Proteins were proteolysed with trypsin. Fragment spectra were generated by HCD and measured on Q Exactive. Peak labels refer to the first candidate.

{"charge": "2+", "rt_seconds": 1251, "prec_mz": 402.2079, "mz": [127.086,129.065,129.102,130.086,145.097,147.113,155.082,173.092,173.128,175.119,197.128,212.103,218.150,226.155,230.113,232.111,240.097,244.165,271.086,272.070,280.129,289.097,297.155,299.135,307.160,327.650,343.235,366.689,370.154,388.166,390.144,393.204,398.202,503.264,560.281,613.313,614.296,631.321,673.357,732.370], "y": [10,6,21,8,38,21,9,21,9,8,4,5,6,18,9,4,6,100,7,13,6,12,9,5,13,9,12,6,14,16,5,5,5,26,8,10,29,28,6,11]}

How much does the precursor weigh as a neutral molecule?
802.401 Da. Working: subtract the proton mass 1.00728 from the m/z, then multiply by 2.

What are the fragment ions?
y1 (147.113); y2 (244.165); y3 (343.235); y4 (503.264); y5 (631.321); y6 (732.370); y6++ (366.689); b2 (173.092); y1-H2O (129.102); y1-NH3 (130.086); y2-H2O (226.155); y5-NH3 (614.296); b2-H2O (155.082); a2 (145.097); precursor-H2O++ (393.204); internal-VP (197.128); internal-TQ-H2O (212.103); internal-TQ (230.113); internal-QC(+57.02) (289.097); internal-QC(+57.02)V (388.166); internal-TQC(+57.02) (390.144)

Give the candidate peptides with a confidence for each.
ATQC(+57.02)VPK - very high

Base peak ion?
m/z 244.165 is identified as y2, representing the last 2 residues (PK), charge 1+.

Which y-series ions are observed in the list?
y1, y2, y3, y4, y5 and y6.

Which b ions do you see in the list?
b2.

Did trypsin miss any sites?
No, none.